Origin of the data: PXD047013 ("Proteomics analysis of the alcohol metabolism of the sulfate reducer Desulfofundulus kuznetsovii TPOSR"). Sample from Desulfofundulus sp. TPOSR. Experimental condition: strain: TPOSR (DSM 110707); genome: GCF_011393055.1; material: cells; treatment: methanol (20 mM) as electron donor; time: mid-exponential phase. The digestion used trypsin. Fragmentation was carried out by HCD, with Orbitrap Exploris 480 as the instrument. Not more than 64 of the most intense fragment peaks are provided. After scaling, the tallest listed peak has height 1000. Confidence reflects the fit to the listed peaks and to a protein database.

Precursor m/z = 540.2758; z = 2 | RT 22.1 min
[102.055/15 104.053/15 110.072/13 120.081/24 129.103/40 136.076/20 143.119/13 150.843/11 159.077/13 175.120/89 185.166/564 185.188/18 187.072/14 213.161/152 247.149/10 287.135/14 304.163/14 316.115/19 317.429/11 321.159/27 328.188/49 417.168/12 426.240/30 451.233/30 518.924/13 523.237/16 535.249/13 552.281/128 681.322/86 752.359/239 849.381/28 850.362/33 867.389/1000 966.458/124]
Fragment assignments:
imm E 102.055
imm F 120.081
int. DA-CO 159.077
y1 175.120
a2 185.166
int. DA 187.072
b2 213.161
y2-NH3 287.135
y2 304.163
int. DAE 316.115
b3 328.188
y3 451.233
y4-NH3 535.249
y4 552.281
y5 681.322
y6 752.359
y7-H2O 849.381
y7-NH3 850.362
y7 867.389
y8 966.458
Interpretation: LVDAETFER - 99%
Modifications: none
Mass error: +7.0 ppm
Matched intensity: 91%
From protein: Antitoxin (SAMN02745219_03488, A0A1M6MNP8)
Residues: 39-47
Termini: one end was not made by the enzyme